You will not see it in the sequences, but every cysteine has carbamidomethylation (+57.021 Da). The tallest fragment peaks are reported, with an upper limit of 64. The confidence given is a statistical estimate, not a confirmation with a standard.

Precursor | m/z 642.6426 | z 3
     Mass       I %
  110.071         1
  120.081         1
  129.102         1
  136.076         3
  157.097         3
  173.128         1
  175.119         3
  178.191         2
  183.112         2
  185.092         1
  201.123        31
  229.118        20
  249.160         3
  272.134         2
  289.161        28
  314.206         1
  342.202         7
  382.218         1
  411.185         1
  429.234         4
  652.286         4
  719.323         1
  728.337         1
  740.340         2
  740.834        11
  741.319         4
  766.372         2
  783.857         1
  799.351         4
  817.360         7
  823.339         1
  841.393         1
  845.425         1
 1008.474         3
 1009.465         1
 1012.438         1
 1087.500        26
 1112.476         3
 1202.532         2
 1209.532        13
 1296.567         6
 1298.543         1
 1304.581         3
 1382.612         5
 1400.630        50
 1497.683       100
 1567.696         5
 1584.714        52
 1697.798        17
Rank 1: DLLSPPTDNRPGQMDNR
Certainty: almost certain, 99%
Mass error: -0.1 ppm
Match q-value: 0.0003
Stretches of unproven order: D1-L2, N9-R10, P11-D15
Explained peaks: 175.119 [y1], 289.161 [y2], 817.360 [y7], 1087.500 [y9], 1202.532 [y10], 652.286 [y11 2+], 1400.630 [y12], 1497.683 [y13], 1584.714 [y14], 1697.798 [y15], 229.118 [b2], 342.202 [b3], 429.234 [b4], 272.134 [y2-NH3], 799.351 [y7-H2O], 1382.612 [y12-H2O], 740.340 [y13-H2O 2+], 740.834 [y13-NH3 2+], 1567.696 [y14-NH3], 783.857 [y14-H2O 2+], 201.123 [a2], 314.206 [a3], 157.097 [internal SP-CO], 185.092 [internal SP], 411.185 [internal PPTD]

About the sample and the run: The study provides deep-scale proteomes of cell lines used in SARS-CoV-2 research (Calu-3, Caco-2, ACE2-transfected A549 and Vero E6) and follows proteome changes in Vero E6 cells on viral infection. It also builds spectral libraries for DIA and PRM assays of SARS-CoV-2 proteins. The digestion used trypsin. Spectrometer: Orbitrap Fusion Lumos.